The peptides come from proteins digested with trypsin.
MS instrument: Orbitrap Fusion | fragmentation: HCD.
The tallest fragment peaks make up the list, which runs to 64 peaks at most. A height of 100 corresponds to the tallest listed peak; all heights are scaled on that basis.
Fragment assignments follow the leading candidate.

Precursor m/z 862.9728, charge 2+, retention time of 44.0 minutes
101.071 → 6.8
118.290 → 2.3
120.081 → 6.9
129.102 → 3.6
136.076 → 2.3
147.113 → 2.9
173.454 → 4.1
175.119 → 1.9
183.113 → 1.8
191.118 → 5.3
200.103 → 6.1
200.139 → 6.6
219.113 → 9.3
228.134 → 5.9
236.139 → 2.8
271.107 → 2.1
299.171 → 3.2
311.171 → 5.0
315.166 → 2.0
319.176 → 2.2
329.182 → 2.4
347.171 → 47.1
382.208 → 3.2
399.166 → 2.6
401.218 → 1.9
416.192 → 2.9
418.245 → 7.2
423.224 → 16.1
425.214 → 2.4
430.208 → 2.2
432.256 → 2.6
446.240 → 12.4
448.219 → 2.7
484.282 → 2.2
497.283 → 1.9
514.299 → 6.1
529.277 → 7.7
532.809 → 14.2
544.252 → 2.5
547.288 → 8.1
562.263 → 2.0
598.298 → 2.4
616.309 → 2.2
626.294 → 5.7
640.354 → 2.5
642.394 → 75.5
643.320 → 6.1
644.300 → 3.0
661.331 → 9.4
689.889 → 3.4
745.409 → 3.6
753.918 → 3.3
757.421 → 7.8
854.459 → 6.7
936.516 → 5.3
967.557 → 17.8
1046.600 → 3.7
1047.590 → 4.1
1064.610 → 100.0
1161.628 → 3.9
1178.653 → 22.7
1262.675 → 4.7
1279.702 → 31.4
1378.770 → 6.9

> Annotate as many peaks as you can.
mz,ion
147.113,y1 +K
432.256,y3 +RE
642.394,y5 +PI
757.421,y6 +D
967.557,y8 +PI
484.282,y8(2+)
1064.610,y9 +P
532.809,y9(2+)
1178.653,y10 +N
1279.702,y11 +T
640.354,y11(2+)
1378.770,y12 +V
689.889,y12(2+)
753.918,y13(2+) +Q
219.113,b2 +FA
347.171,b3 +Q
446.240,b4 +V
547.288,b5 +T
661.331,b6 +N
129.102,y1-18
1046.600,y9-18
1047.590,y9-17
1161.628,y10-17
1262.675,y11-17
745.409,y13-17(2+)
529.277,b5-18
643.320,b6-18
644.300,b6-17
191.118,a2
319.176,a3
418.245,a4
854.459,parent-17(2+)
200.103,AQ internal
200.139,QV-28 internal
228.134,QV internal
299.171,AQV internal
311.171,QVT-18 internal
315.166,VTN internal
329.182,QVT internal
423.224,PPID internal
101.071,imm(Q)
120.081,imm(F)

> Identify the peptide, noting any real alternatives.
1. FAQVTNPPIDPIREK (almost certain, 99%)

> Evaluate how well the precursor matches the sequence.
The m/z should be 862.9701 in theory, so the error is +3.1 ppm.